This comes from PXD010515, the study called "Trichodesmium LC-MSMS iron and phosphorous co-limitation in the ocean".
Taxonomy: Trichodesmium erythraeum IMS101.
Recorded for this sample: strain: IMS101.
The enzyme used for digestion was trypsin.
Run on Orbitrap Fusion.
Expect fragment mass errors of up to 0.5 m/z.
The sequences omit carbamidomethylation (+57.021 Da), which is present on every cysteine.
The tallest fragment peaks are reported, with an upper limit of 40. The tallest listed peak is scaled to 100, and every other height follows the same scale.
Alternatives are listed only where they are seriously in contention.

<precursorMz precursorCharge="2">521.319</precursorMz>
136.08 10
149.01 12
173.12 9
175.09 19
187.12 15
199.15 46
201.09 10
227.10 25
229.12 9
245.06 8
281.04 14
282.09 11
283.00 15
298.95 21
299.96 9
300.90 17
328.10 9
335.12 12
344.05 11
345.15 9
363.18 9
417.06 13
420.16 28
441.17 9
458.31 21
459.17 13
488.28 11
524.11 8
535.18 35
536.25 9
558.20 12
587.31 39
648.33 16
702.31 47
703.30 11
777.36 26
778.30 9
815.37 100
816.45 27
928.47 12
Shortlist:
#1 LLLDEIGLR [0.99]
Mods: none; Bonds covered: 7 of 8; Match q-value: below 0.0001; Measured neutral mass: 1040.623 Da
Peak labels: [(815.37, "y(7)"), (702.31, "y(6)"), (199.15, "a(2)"), (587.31, "y(5)"), (816.45, "y(7) isotope"), (227.10, "b(2)"), (458.31, "y(4)"), (175.09, "y(1)"), (928.47, "y(8)"), (703.30, "y(6) isotope"), (328.10, "y(3)-17"), (345.15, "y(3)"), (441.17, "y(4)-17")]